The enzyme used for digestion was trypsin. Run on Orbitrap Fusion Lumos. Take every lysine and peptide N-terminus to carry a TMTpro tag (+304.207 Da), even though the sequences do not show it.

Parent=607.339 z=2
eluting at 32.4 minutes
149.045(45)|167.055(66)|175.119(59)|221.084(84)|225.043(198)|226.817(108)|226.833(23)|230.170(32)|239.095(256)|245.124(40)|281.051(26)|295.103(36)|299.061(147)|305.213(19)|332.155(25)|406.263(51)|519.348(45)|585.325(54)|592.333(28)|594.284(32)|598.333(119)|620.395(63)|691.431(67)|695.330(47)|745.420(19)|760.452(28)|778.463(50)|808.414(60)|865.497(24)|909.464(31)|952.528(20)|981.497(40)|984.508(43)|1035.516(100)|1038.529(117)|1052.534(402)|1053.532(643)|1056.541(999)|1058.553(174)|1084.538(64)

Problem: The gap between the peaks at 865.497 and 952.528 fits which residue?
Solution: The gap is 87.031, which matches serine (S), residue mass 87.032.

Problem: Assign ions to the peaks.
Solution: 175.119 [y1 +R]; 594.284 [y6]; 695.330 [y7 +T]; 808.414 [y8 +L]; 406.263 [b1 +T]; 519.348 [b2 +L]; 620.395 [b3 +T]; 691.431 [b4 +A]; 778.463 [b5 +S]; 865.497 [b6 +S]; 952.528 [b7 +S]; 245.124 [y2-NH3]; 332.155 [y3-NH3]; 760.452 [b5-H2O]; 598.333 [parent-H2O^2]; 305.213 [intact tag]

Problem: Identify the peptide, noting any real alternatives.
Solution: {"TLTASSSSR": "high, 99%"}

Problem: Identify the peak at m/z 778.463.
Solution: m/z 778.463 = b5; the first 5 residues (TLTAS), charge 1+.